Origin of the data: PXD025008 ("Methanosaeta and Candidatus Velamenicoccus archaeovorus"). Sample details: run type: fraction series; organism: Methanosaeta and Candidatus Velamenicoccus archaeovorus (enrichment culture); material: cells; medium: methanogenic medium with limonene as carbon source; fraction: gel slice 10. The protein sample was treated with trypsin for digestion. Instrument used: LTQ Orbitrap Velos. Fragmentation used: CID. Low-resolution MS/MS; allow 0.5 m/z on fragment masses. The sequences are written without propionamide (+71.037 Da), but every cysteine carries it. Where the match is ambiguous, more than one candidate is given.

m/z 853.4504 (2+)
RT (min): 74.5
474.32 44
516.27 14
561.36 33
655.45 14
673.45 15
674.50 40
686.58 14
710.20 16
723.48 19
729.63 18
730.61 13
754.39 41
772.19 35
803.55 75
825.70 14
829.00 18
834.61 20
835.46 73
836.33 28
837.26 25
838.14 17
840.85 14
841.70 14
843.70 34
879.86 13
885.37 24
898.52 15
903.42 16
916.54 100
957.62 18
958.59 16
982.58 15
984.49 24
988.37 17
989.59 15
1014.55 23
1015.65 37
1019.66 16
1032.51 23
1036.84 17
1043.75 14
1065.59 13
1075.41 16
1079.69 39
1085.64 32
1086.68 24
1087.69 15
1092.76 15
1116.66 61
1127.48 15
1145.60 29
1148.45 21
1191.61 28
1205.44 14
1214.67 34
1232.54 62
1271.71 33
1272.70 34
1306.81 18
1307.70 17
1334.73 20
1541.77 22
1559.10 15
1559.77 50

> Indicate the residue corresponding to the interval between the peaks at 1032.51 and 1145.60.
gap=113.09; residue=leucine or isoleucine (L/I); residue mass=113.08

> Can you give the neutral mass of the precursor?
The calculation (m/z − 1.00728) × 2 returns 1704.886 Da.

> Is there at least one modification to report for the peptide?
No reportable modification.

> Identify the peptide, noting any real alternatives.
EIESMTVLELSDLVK (prob. 99%)

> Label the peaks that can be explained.
474.32: y4, 561.36: y5, 674.50: y6, 803.55: y7, 885.37: b8-H2O, 898.52: y8-H2O, 903.42: b8, 916.54: y8, 1014.55: b9-H2O, 1015.65: y9, 1032.51: b9, 1116.66: y10, 1145.60: b10, 1214.67: b11-H2O, 1232.54: b11, 1334.73: y12, 1541.77: b14-H2O, 1559.77: b14